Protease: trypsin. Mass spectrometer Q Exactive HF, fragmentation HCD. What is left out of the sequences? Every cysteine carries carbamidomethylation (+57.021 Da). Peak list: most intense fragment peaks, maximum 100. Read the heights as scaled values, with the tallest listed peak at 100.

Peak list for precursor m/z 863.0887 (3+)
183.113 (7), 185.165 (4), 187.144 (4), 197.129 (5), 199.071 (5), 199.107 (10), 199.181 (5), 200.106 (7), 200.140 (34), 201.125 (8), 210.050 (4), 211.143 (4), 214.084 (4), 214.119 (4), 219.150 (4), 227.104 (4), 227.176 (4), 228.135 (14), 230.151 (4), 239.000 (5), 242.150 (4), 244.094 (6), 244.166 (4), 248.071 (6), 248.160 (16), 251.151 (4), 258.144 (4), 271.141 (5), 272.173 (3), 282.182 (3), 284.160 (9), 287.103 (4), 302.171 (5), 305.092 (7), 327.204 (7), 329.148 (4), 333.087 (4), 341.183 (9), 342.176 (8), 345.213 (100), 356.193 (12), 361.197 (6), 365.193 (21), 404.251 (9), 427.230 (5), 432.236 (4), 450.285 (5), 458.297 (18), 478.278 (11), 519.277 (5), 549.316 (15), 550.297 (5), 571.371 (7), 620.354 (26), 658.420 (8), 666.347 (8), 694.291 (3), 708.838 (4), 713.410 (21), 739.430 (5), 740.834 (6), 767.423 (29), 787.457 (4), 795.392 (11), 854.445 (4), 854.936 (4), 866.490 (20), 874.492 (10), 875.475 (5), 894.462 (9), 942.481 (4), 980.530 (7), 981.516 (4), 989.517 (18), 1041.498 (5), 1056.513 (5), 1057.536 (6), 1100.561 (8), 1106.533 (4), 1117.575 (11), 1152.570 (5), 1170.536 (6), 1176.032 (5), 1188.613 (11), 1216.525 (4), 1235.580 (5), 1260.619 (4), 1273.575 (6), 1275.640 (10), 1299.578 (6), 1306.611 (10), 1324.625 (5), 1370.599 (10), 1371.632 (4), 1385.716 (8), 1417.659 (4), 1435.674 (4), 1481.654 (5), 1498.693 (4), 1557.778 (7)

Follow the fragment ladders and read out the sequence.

A precursor at m/z 863.0887 with charge 3+ means a neutral mass of 2586.244 Da.

y ions read from the C-terminal end; the starting point is water plus a proton (19.018):
y2 248.160: +229.142 = a gap that may be K + T (this step gives no order)
y3 345.213: +97.053 = P
y4 458.297: +113.084 = L/I
y6 658.420: +200.123 = a gap that may be L/I + S, or T + V (this step gives no order)
y7 787.457: +129.037 = E
y8 874.492: +87.035 = S
y9 989.517: +115.025 = D
y10 1117.575: +128.058 = Q
y11 1188.613: +71.038 = A
y12 1275.640: +87.027 = S
y13 1435.674: +160.034 = C(+57.02)
What is left from the last y ion to MH+: 1151.58 = an unread stretch

The b series is read from the N-terminus and starts from a proton (1.007):
b2 228.135: +227.128 = a gap that may be A + R, or L/I + N, or Q + V (this step gives no order)
b3 365.193: +137.058 = H
b4 478.278: +113.085 = L/I
b5 549.316: +71.038 = A
b6 620.354: +71.038 = A
b7 767.423: +147.069 = F
b8 866.490: +99.067 = V
b9 980.530: +114.040 = N
b11 1152.570: +172.040 = a gap that may be D + G (this step gives no order)

What the steps support is (227.128 Da)HLAAFVN(172.040 Da)CSAQDSE(200.123 Da)LP(229.142 Da); they leave the rest open. L = Leu or Ile.

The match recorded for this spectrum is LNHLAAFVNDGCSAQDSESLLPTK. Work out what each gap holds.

LN accounts for the 227.128 gap (calc. 227.127).
DG accounts for the 172.040 gap (calc. 172.048).
SL accounts for the 200.123 gap (calc. 200.116).
TK accounts for the 229.142 gap (calc. 229.143).
Whole peptide: calculated 2586.238 Da, measured 2586.244.

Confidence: near certain
Annotation: 183.113: internal SL-H2O, 199.107: internal PT, 199.181: internal LL-CO, 200.140: a2, 201.125: internal SL, 211.143: internal LP, 214.119: internal VN, 227.176: internal LL, 228.135: b2, 230.151: y2-H2O, 244.094: internal QD, 248.071: internal CS, 248.160: y2, 251.151: internal HL, 305.092: internal GCS, 327.204: y3-H2O, 329.148: internal VND, 333.087: internal DGC, 345.213: y3, 365.193: b3, 450.285: a4, 458.297: y4, 478.278: b4, 549.316: b5, 620.354: b6, 658.420: y6, 739.430: a7, 767.423: b7, 787.457: y7, 866.490: b8, 874.492: y8, 980.530: b9, 989.517: y9, 1117.575: y10, 1152.570: b11, 1188.613: y11, 1275.640: y12, 1417.659: y13-H2O, 1435.674: y13